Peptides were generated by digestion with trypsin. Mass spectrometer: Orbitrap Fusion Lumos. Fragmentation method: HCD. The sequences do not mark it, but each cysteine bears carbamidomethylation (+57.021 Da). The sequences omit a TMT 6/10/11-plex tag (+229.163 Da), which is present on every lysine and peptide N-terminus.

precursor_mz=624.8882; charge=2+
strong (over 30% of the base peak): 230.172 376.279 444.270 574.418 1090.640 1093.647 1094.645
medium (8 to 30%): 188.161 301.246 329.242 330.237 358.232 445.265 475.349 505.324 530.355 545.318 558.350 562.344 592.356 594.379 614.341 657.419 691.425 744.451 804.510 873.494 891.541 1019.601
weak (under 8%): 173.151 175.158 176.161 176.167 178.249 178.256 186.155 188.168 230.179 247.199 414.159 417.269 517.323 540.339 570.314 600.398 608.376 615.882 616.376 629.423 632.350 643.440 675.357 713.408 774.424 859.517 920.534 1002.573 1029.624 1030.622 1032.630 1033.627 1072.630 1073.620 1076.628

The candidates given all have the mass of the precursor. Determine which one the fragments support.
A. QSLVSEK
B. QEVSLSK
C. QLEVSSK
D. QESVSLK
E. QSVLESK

A = QSLVSEK. Count of matched b and y ions: 12 for A, 4 for B, 4 for C, 4 for D and 8 for E.

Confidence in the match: firm
Labelled peaks: intact tag at 230.172; y1 at 376.279; y3 at 592.356; b3 at 558.350; b1 at 358.232; b2 at 445.265; b4 at 657.419; y6 at 891.541; a1 at 330.237; y4 at 691.425; b6 at 873.494; a3 at 530.355; b5 at 744.451; y5 at 804.510; y2 at 505.324; parent-H2O 2+ at 615.882; a2 at 417.269; b3-H2O at 540.339; a4 at 629.423; parent-NH3 2+ at 616.376